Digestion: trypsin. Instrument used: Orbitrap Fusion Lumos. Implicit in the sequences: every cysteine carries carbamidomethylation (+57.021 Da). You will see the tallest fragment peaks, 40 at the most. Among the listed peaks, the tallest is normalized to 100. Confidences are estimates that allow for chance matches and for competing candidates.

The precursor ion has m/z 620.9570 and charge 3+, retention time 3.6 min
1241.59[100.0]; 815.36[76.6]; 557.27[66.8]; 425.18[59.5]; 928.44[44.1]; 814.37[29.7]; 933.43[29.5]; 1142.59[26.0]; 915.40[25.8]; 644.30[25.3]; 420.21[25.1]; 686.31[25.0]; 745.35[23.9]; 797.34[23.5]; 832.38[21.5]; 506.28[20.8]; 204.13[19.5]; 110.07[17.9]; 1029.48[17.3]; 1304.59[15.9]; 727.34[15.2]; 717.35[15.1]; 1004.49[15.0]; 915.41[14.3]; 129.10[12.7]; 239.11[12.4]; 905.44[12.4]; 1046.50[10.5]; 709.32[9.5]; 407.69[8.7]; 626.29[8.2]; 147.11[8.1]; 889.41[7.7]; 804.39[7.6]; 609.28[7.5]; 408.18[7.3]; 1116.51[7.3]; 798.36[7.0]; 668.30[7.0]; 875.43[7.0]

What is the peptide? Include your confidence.
LRDGDSTSTLEEHSEGK (confidence 99%)

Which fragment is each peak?
110.07 H immonium
129.10 y1-H2O
147.11 y1
204.13 y2
407.69 b8-H2O++
408.18 y7++
420.21 y4
557.27 b5
609.28 y11++
626.29 b6-H2O
644.30 b6
668.30 y6-H2O
686.31 y6
717.35 a7
727.34 b7-H2O
745.35 b7
797.34 y7-H2O
804.39 a8
814.37 b8-H2O
815.36 y7
832.38 b8
905.44 a9
915.41 b9-H2O
928.44 y8
933.43 b9
1029.48 y9
1046.50 b10
1116.51 y10
1304.59 b12

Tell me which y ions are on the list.
y1, y2, y4, y6, y7, y8, y9, y10 and y11.

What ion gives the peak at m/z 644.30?
Assignment for m/z 644.30: b6, i.e. the first 6 residues (LRDGDS), charge 1+.